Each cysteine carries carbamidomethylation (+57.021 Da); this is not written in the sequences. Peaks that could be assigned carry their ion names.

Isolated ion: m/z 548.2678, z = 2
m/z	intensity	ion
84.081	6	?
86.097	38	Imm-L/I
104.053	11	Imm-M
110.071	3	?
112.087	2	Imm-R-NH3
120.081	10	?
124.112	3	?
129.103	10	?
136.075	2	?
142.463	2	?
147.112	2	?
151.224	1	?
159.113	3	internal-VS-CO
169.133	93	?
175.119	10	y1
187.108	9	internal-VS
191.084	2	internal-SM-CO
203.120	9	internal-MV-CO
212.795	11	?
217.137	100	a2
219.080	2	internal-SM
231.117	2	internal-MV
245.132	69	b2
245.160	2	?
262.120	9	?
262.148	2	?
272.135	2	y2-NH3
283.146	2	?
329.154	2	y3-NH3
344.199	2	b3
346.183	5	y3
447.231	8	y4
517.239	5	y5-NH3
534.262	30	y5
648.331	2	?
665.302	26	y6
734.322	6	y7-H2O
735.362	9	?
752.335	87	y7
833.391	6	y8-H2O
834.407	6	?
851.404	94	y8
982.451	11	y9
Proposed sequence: LMVSMSTGNR (99%)
Mods: none | Chemical formula: C43H78N14O15S2 | Calculated monoisotopic mass: 1094.5212 Da | Error: -0.2 ppm | Bonds covered: 8 of 9 | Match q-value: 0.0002 | Taxon: Dreissena polymorpha | Residues the ladder does not order: G8-N9

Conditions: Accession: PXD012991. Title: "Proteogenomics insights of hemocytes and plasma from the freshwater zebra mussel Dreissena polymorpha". This sample is of Dreissena polymorpha origin. Proteins were subjected to digestion with trypsin. The instrument used was Q Exactive.